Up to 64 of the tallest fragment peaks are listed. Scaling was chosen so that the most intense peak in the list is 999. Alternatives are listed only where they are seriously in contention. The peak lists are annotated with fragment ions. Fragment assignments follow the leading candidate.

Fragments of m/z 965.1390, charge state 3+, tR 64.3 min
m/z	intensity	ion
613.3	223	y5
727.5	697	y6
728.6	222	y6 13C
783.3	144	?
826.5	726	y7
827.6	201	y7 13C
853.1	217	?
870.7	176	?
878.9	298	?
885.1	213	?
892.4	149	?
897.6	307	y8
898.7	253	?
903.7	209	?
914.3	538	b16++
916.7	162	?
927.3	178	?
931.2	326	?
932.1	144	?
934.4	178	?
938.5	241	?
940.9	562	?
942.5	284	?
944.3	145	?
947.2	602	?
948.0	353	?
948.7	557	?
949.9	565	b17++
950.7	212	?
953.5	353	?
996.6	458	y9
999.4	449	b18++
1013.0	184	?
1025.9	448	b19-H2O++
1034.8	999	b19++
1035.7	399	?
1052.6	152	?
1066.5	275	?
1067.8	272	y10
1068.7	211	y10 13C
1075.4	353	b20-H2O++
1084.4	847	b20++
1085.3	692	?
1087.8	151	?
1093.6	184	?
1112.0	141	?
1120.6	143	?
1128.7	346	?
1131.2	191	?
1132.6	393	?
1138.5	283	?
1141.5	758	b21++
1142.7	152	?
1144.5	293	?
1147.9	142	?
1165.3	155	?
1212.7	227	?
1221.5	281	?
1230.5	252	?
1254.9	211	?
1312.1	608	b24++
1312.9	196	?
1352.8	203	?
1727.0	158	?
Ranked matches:
1) FLEFATTRPETM[Oxidation]LGDTAVAVNPEDPR - 0.90
Molecular formula: C126H197N33O43S; Error: -0.4 ppm; Explained intensity: 43%; Bond coverage: 7 of 25

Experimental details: Digest: trypsin. MS2 fragmentation method: CID. Fragment tolerance: 0.5 m/z.